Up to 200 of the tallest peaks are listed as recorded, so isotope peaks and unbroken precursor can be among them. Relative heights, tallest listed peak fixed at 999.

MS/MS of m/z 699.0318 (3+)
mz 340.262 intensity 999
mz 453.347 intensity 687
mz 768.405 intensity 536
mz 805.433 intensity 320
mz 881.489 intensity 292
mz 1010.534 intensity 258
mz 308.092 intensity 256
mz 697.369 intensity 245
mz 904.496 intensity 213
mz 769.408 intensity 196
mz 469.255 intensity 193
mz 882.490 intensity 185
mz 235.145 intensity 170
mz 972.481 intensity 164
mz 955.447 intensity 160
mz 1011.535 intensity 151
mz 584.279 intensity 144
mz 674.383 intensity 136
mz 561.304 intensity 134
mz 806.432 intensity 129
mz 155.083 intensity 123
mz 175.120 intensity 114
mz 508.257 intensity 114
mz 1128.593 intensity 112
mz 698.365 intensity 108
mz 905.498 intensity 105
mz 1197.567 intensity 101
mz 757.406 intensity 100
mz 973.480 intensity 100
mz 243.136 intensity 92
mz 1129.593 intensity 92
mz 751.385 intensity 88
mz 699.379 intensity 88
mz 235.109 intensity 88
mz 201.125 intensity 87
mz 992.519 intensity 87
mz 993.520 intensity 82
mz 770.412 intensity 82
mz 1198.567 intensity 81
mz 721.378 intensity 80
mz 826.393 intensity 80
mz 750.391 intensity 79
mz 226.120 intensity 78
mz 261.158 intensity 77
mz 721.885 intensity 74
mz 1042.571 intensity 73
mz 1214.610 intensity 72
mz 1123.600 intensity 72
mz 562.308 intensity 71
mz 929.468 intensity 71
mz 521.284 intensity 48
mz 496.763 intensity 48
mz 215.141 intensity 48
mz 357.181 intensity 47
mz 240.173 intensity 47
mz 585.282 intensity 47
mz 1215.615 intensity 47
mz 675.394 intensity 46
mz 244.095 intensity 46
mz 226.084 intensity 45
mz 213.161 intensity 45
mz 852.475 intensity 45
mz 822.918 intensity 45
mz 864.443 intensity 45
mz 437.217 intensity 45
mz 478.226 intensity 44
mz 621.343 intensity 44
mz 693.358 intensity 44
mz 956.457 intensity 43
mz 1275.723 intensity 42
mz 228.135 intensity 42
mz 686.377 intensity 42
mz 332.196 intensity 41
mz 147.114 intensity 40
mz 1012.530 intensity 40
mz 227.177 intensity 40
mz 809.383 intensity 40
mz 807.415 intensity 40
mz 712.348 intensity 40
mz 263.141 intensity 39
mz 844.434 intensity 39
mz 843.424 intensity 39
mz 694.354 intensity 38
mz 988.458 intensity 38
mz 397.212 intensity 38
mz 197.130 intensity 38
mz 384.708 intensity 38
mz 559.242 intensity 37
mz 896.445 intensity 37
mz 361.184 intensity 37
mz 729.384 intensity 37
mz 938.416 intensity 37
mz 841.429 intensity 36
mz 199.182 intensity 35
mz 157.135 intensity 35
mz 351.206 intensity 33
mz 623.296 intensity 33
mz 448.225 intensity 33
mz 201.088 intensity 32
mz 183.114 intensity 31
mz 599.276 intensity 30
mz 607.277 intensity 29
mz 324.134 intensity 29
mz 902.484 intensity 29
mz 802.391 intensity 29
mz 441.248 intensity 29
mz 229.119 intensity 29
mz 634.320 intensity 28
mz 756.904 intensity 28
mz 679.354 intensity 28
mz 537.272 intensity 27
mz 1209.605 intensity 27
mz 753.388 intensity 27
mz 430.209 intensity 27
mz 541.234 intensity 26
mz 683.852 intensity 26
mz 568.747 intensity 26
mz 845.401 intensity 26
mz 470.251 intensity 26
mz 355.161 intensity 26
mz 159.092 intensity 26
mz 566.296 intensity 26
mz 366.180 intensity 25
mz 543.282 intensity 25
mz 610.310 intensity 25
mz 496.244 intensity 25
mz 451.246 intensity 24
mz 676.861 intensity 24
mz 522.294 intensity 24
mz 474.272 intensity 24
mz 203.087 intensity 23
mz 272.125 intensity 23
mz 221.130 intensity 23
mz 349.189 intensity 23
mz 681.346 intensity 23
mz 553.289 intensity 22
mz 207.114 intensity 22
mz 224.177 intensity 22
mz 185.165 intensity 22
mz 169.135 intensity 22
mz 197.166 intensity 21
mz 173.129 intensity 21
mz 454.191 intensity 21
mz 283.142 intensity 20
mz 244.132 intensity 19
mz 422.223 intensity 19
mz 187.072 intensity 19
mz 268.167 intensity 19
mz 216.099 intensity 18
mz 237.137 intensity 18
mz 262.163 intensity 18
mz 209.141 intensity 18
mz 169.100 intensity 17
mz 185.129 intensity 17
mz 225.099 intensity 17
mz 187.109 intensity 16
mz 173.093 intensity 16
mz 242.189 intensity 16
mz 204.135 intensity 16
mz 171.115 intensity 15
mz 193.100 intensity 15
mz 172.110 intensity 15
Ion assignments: 147.114 is y1, 261.158 is y2, 332.196 is y3, 469.255 is y4, 584.279 is y5, 697.369 is y6, 349.189 is y6 2+, 768.405 is y7, 384.708 is y7 2+, 881.489 is y8, 441.248 is y8 2+, 1010.534 is y9, 683.852 is y12 2+, 841.429 is y15 2+, 172.110 is b1, 729.384 is b6, 843.424 is b7, 422.223 is b7 2+, 972.481 is b8, 543.282 is b9 2+, 1214.610 is b10, 244.132 is y2-NH3, 451.246 is y4-H2O, 679.354 is y6-H2O, 750.391 is y7-H2O, 751.385 is y7-NH3, 992.519 is y9-H2O, 496.763 is y9-H2O 2+, 268.167 is b2-NH3, 397.212 is b3-NH3, 599.276 is b5-NH3, 712.348 is b6-NH3, 826.393 is b7-NH3, 955.447 is b8-NH3, 478.226 is b8-NH3 2+, 1197.567 is b10-NH3, 693.358 is precursor-NH3 3+, 324.134 is internal DHA, 357.181 is internal INE, 366.180 is internal LDH, 437.217 is internal ALDH, 262.163 is y2 isotope, 585.282 is y5 isotope, 769.408 is y7 isotope, 770.412 is y7 2nd isotope, 844.434 is b7 isotope, 882.490 is y8 isotope, 956.457 is b8-NH3 isotope, 973.480 is b8 isotope, 993.520 is y9-H2O isotope, 1011.535 is y9 isotope, 1012.530 is y9 2nd isotope, 1198.567 is b10-NH3 isotope, 1215.615 is b10 isotope
Candidates, best first:
* [Carbamyl]-KLESDINELEIALDHANK | 90%
Molecular formula: C89H147N25O33 | Monoisotopic mass: 2094.0593 Da | Precursor mass error: +6.8 ppm | Matched intensity: 39% | Bonds covered: 14 of 17 | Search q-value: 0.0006 | Taxon: Ixodes scapularis | Observed mass: 2094.074 Da | Order taken from the database: L2-E3, S4-I6

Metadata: Species listed for the study: Ixodes scapularis and Oryctolagus cuniculus. Proteins were cut into peptides with trypsin. The instrument was Q Exactive HF.